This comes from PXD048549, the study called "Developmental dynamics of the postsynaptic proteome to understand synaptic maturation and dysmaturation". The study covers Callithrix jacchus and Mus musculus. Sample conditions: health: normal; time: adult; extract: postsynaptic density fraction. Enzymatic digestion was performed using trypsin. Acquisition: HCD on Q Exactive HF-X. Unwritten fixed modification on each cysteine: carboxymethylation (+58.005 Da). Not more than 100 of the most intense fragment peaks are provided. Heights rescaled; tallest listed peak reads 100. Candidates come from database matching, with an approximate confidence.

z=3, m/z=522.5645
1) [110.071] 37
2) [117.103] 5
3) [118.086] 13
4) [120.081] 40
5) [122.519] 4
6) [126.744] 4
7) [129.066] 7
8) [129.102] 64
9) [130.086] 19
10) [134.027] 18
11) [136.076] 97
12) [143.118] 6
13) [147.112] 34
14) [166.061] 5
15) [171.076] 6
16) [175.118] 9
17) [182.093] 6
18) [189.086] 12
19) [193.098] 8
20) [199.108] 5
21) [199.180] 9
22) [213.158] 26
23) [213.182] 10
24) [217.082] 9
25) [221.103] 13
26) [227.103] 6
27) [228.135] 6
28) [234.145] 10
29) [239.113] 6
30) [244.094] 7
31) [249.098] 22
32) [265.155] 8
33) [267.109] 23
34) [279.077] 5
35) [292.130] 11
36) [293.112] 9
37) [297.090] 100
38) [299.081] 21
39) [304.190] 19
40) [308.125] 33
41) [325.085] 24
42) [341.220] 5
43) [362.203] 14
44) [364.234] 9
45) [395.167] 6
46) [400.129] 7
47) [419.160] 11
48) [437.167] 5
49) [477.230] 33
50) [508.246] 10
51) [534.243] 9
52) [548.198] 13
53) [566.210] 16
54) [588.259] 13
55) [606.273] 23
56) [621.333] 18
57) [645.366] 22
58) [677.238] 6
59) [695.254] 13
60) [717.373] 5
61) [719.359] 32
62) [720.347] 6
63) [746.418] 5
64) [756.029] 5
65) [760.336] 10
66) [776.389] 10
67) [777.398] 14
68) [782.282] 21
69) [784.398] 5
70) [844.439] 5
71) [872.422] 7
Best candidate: IIHEAGYSEEECK
Match confidence: 0.99
Mods: only the fixed ones
Elemental formula: C66H100N16O26S
Theoretical neutral mass: 1564.6715 Da
Share of listed intensity explained: 38%
Bonds covered: 8 of 12
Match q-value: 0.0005
Order taken from the database: I1-H3, E4-G6
Annotation:
147.11 y1
308.13 y2
437.17 y3
566.21 y4
695.25 y5
782.28 y6
364.23 b3
621.33 b6
784.40 b7
129.10 y1-H2O
130.09 y1-NH3
419.16 y3-H2O
548.20 y4-H2O
677.24 y5-H2O
199.18 a2
292.13 int. AGY
395.17 int. HEAG
110.07 H immonium
136.08 Y immonium